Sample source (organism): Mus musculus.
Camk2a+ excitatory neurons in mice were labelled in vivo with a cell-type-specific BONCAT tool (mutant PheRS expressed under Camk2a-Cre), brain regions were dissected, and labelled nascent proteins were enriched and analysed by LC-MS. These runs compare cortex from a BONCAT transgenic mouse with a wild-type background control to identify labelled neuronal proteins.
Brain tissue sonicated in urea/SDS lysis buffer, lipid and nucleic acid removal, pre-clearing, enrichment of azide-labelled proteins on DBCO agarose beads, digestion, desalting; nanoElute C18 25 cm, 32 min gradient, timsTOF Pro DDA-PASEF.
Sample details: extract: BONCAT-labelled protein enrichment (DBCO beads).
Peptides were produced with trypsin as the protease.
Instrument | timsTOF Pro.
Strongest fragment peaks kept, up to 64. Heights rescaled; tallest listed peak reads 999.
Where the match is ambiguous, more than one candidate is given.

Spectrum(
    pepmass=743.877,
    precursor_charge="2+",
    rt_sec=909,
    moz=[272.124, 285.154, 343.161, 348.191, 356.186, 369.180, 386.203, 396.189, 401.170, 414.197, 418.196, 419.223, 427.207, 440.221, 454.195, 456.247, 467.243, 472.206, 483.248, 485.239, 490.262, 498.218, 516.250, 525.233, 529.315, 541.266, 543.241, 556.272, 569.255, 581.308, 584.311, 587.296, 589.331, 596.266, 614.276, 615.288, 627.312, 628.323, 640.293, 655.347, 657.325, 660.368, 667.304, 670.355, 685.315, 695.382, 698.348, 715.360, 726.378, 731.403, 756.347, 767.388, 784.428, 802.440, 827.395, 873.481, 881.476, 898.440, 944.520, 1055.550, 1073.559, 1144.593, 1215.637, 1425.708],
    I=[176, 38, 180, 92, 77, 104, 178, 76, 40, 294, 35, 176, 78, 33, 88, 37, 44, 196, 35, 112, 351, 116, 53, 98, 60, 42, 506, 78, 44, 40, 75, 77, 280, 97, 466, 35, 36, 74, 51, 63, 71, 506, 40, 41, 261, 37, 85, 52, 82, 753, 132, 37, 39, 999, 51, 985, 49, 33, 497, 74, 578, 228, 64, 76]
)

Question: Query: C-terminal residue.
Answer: K, that is, lysine.

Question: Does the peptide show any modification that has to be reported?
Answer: No modification to report.

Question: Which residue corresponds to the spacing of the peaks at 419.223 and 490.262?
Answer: Observed difference: 71.039. Matching residue: alanine (A). Residue mass: 71.037.

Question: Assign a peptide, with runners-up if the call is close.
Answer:
1. AAEAAEAAAAAVAAGSGK: 99%

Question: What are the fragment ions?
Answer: b3 = 272.124 | int. AAAA = 285.154 | b4 = 343.161 | y4 = 348.191 | a5 = 386.203 | b5-H2O = 396.189 | int. EAAE = 401.170 | b5 = 414.197 | y5 = 419.223 | y6 = 490.262 | b6-H2O = 525.233 | b6 = 543.241 | y7 = 589.331 | b7-H2O = 596.266 | b7 = 614.276 | a8 = 657.325 | y8 = 660.368 | b8-H2O = 667.304 | b8 = 685.315 | y9 = 731.403 | b9 = 756.347 | y10-H2O = 784.428 | y10 = 802.440 | b10 = 827.395 | y11 = 873.481 | b11 = 898.440 | y12 = 944.520 | y13-H2O = 1055.550 | y13 = 1073.559 | y14 = 1144.593 | y15 = 1215.637

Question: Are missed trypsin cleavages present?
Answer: Zero missed sites.

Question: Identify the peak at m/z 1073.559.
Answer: The identity of the m/z 1073.559 peak is y13: the last 13 residues (EAAAAAVAAGSGK), charge 1+.

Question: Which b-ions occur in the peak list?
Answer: b3, b4, b5, b6, b7, b8, b9, b10 and b11.